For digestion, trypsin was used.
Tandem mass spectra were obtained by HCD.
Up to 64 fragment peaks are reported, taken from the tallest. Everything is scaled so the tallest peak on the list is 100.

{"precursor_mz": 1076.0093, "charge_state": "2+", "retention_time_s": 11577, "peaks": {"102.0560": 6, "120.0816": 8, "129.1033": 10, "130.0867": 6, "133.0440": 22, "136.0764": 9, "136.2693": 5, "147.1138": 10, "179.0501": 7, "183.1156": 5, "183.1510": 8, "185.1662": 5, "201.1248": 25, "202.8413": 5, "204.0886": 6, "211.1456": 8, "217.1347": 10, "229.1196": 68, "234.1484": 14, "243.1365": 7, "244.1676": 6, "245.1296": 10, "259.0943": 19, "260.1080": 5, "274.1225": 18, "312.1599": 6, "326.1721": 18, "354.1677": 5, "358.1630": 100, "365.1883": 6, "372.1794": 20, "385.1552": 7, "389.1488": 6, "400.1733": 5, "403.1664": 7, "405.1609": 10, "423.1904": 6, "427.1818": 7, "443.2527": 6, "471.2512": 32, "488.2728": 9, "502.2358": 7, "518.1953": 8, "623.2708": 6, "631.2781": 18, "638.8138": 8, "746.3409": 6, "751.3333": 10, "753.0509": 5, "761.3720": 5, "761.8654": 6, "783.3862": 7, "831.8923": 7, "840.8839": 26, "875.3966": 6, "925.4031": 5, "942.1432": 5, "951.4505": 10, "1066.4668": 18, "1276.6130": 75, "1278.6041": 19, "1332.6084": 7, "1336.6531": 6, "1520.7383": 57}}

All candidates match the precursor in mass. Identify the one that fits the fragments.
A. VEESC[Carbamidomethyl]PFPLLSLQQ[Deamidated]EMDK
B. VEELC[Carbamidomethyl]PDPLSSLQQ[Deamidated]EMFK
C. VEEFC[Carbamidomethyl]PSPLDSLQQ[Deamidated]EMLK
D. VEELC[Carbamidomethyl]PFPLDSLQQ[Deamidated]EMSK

It is D, VEELC[Carbamidomethyl]PFPLDSLQQ[Deamidated]EMSK.

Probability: 90%
Other candidates: VEELC[Carbamidomethyl]PFPLDSLQ[Deamidated]QEMSK (5%)
Peaks accounted for (first sequence): imm. E at 102.0560, imm. F at 120.0816, y(1)-H2O at 129.1033, y(1)-NH3 at 130.0867, imm. C(cam) at 133.0440, y(1) at 147.1138, int(PL-CO) at 183.1510, a(2) at 201.1248, int(PL) at 211.1456, int(PF-CO) at 217.1347, b(2) at 229.1196, y(2) at 234.1484, int(EL) at 243.1365, int(PF) at 245.1296, int(EE) at 259.0943, int(LC[Carbamidomethyl]) at 274.1225, int(PLD) at 326.1721, int(EEL-H2O) at 354.1677, b(3) at 358.1630, y(3) at 365.1883, int(EEL) at 372.1794, int(ELC[Carbamidomethyl]-H2O) at 385.1552, int(ELC[Carbamidomethyl]) at 403.1664, int(C[Carbamidomethyl]PF) at 405.1609, a(4) at 443.2527, b(4) at 471.2512, int(QQ[Deamidated]EM) at 518.1953, y(5) at 623.2708, b(5) at 631.2781, y(11)^2 at 638.8138, y(6) at 751.3333, y(14)-H2O^2 at 831.8923, y(14)^2 at 840.8839, b(7) at 875.3966, y(8) at 951.4505, y(9) at 1066.4668, y(11) at 1276.6130, y(13) at 1520.7383